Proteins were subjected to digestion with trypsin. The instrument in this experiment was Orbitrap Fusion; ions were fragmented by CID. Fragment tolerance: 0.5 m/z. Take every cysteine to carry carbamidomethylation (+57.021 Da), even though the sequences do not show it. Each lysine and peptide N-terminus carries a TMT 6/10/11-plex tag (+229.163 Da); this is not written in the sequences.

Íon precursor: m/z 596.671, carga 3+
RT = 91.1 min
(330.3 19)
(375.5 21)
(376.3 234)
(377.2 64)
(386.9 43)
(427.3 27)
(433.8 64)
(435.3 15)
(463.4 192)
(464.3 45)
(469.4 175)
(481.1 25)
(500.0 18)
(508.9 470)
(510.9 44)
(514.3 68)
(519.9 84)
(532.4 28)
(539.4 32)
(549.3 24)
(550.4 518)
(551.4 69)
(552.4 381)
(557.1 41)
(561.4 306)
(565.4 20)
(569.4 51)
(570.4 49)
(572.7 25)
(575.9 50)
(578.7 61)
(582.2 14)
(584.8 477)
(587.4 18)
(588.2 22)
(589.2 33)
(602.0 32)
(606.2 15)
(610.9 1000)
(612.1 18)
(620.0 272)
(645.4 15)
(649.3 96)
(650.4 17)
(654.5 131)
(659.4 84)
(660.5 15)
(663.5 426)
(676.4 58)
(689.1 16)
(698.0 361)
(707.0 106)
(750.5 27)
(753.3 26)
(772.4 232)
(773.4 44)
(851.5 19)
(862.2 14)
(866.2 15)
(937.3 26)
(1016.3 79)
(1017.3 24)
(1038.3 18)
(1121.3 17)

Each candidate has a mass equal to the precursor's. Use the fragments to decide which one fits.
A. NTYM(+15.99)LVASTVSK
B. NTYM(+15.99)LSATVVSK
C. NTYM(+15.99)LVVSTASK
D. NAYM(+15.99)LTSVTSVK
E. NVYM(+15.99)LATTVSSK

E
How many b and y ions does each candidate match? 6 for A, 2 for B, 2 for C, 5 for D and 12 for E.

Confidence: confident
Explained peaks:
610.9: b9-H2O²⁺
550.4: y3
663.5: b10²⁺
698.0: b11-H2O²⁺
561.4: b8-H2O²⁺
620.0: b9²⁺
376.3: y1
463.4: y2
469.4: b6²⁺
654.5: b10-H2O²⁺
707.0: b11²⁺
649.3: y4
519.9: b7²⁺
551.4: y3 13C
377.2: y1 13C
464.3: y2 13C
510.9: b7-H2O²⁺
532.4: y3-H2O
750.5: y5
753.3: b4
650.4: y4 13C